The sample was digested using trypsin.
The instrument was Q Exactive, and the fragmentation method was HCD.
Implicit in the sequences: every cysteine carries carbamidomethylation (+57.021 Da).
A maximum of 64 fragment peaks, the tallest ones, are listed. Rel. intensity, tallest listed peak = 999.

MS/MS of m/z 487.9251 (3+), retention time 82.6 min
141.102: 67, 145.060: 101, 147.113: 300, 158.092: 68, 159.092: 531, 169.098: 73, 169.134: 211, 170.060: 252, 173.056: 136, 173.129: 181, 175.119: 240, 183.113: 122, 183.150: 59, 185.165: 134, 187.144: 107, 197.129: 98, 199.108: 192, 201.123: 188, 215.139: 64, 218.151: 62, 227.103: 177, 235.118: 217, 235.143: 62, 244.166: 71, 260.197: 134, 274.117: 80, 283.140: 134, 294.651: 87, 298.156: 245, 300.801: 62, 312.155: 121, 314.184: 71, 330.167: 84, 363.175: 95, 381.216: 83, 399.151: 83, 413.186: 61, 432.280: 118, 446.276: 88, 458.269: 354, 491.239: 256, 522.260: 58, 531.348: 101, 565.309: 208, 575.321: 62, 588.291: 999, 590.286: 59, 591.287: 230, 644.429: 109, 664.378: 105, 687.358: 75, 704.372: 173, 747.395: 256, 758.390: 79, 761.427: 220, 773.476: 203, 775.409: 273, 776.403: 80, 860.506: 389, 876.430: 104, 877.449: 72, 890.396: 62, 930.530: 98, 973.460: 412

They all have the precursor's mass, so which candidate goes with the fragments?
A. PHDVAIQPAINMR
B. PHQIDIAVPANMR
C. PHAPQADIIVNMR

(B)
Matched b and y fragment ions: 2 for A, 11 for B and 2 for C.

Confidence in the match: 99%
Interpreted peaks: 158.092 = y1-NH3; 175.119 = y1; 235.118 = b2; 283.140 = int. PAN; 294.651 = y5++; 363.175 = b3; 491.239 = y4; 588.291 = y5; 591.287 = b5; 687.358 = y6; 704.372 = b6; 758.390 = y7; 775.409 = b7